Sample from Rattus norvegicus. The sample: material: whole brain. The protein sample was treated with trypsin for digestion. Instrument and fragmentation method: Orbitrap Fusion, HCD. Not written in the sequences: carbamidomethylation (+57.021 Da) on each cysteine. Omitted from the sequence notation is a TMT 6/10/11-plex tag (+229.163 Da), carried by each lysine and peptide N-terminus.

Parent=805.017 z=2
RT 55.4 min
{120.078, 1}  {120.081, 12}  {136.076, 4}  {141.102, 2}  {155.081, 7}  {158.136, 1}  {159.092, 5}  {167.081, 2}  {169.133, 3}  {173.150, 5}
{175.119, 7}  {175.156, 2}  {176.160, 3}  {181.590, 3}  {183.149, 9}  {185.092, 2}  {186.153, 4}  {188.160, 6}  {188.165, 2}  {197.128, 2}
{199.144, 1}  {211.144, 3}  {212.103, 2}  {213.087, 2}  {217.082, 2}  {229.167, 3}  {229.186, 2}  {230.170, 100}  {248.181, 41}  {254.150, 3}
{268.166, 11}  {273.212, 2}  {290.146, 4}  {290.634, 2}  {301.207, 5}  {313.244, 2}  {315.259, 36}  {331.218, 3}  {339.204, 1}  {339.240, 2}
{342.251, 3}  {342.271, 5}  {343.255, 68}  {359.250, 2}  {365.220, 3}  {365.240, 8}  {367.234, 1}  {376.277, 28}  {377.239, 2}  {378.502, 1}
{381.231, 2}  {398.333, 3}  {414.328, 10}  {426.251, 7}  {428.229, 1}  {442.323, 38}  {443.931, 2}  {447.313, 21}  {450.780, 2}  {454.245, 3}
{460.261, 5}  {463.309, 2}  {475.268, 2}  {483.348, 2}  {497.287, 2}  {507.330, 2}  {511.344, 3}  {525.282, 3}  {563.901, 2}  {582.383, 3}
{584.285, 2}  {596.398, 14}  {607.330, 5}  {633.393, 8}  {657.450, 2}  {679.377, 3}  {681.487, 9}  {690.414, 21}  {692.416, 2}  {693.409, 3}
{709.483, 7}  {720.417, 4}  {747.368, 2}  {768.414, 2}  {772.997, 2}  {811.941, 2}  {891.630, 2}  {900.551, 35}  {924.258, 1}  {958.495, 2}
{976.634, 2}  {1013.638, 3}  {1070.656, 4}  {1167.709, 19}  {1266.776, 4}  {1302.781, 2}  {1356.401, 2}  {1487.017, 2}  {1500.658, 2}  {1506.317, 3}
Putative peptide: IVPGLPLGWAK
Probability correct: 0.99
Modifications: only the fixed ones
Calculated monoisotopic mass: 1608.0169 Da
Intensity explained: 68%
Organism: Rattus norvegicus
Precursor neutral mass: 1608.019 Da
Annotated peaks:
mz,ion
155.08,int. PG
159.09,W immonium
169.13,int. VP-CO
183.15,int. LP-CO
197.13,int. VP
211.14,int. LP
230.17,whole tag
254.15,int. VPG
268.17,int. PGL
315.26,a1+
343.26,b1+
359.25,y1-NH3+
365.22,int. PGLP
367.23,int. VPGL
376.28,y1+
414.33,a2+
428.23,int. LGWA
442.32,b2+
447.31,y2+
450.78,y6++
454.25,int. PLGW
525.28,int. PLGWA
596.40,b4+
633.39,y3+
681.49,a5+
690.41,y4+
709.48,b5+
900.55,y6+
976.63,b8+
1013.64,y7+
1070.66,y8+
1167.71,y9+
1266.78,y10+